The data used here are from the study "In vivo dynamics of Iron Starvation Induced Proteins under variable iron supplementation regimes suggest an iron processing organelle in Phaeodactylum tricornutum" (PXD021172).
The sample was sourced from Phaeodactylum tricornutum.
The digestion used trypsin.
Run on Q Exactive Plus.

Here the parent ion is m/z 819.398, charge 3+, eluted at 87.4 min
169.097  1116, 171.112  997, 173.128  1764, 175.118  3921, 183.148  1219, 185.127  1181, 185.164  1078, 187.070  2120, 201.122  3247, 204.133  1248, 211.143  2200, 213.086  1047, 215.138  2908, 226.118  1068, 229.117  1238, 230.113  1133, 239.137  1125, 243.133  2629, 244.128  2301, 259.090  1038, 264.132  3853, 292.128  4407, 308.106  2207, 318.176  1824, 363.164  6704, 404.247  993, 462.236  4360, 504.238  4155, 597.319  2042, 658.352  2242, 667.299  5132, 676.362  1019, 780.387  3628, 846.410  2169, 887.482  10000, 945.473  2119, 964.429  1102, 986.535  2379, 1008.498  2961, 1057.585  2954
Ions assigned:
m/z 667.30: y6
m/z 504.24: y5
m/z 780.39: y7
m/z 1008.50: y9
m/z 308.11: b2
m/z 318.18: y3
m/z 204.13: y2
m/z 964.43: b8
Suggested sequence: FC(cam)IWSQAALEELDIIYGENGK
Probability correct: 90%
Mods: carbamidomethylation on C2 | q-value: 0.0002 | Neutral mass: 2455.172 Da | Order not shown by the fragments: F1-C2, I3-A8, L9-L12, D13-I14, G17-E18, G20-K21